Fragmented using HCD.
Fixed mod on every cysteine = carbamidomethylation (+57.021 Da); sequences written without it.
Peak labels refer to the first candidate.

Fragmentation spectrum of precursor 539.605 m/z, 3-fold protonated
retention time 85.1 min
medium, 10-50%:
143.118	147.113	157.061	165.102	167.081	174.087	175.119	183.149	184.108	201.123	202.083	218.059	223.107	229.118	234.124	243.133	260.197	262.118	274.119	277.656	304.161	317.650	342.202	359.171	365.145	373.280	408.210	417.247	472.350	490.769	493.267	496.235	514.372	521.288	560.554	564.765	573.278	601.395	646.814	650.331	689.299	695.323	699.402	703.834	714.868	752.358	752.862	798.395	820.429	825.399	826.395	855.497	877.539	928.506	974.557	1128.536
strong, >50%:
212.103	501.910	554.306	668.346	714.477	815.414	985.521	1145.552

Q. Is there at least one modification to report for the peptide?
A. No modification to report.

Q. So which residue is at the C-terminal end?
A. Arginine, written R.

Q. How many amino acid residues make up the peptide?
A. 13 residues.

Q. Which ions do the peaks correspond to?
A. {"y1 +R": 175.119, "y2 +E": 304.161, "y3 +L": 417.247, "y4 +H": 554.306, "y4++": 277.656, "y5 +N": 668.346, "y6 +F": 815.414, "y6++": 408.210, "y7 +I": 928.506, "y8 +G": 985.521, "y8++": 493.267, "y9 +C": 1145.552, "y9++": 573.278, "y10++ +F": 646.814, "y11++ +N": 703.834, "y12++ +P": 752.358, "y12+++": 501.910, "b6": 689.299, "y5-H2O": 650.331, "y6-NH3": 798.395, "y9-NH3": 1128.536, "y9-NH3++": 564.765, "y11-NH3++": 695.323, "a2": 183.149, "internal PN-CO": 184.108, "internal PN": 212.103, "internal CG": 218.059, "internal NF-CO": 234.124, "internal LE": 243.133, "internal NF": 262.118, "internal PNF": 359.171, "y12++ isotope": 752.862}

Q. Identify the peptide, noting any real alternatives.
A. LPNFCGIFNHLER (confidence 0.99)